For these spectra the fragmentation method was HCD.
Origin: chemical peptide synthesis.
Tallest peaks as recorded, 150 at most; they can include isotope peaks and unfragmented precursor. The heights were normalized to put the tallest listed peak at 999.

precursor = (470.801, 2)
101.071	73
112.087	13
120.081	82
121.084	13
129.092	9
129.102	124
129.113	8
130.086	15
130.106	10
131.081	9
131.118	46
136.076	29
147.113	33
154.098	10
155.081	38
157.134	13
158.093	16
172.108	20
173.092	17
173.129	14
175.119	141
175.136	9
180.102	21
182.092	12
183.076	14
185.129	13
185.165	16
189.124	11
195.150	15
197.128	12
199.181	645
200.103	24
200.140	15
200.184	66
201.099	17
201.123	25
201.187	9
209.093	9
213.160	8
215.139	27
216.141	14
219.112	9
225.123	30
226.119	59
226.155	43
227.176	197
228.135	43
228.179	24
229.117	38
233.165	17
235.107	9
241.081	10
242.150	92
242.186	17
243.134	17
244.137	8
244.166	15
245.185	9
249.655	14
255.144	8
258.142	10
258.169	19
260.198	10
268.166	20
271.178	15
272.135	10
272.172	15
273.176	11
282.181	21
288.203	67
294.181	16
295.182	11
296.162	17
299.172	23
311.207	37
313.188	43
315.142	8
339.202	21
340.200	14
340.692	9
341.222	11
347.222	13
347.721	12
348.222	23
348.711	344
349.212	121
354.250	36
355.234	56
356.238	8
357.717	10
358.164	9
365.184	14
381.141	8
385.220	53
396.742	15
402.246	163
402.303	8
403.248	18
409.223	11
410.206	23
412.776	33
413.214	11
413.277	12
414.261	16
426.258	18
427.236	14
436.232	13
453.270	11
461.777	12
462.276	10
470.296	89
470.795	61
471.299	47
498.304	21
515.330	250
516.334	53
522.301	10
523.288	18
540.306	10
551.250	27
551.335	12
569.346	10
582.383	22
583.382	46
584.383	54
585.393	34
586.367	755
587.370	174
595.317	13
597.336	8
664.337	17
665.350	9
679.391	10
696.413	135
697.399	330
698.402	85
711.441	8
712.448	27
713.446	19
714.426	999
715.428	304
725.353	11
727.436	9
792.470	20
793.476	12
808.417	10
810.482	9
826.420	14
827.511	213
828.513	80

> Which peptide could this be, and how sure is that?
{"ILQALNIR": "99%"}

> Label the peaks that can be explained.
101.071,imm Q
112.087,imm R-NH3
129.113,imm R
157.134,int. AL-CO
158.093,y1-NH3
172.108,int. QA-CO
175.119,y1
185.129,int. AL
199.181,a2
200.103,int. QA
200.140,int. LN-CO
200.184,a2+i
201.187,a2+2i
227.176,b2
228.135,int. LN
228.179,b2+i
242.150,int. LQ
249.655,y4-NH3^2
258.169,y4^2
271.178,y2-NH3
288.203,y2
299.172,int. ALN
313.188,int. LQA
355.234,b3
356.238,b3+i
357.717,y6^2
385.220,y3-NH3
402.246,y3
403.248,y3+i
414.261,y7^2
498.304,y4-NH3
515.330,y4
516.334,y4+i
569.346,y5-NH3
586.367,y5
587.370,y5+i
697.399,y6-NH3
698.402,y6-NH3+i
714.426,y6
715.428,y6+i
810.482,y7-NH3
827.511,y7
828.513,y7+i

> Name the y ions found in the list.
y1, y2, y3, y4, y5, y6 and y7.

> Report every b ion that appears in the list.
b2 and b3.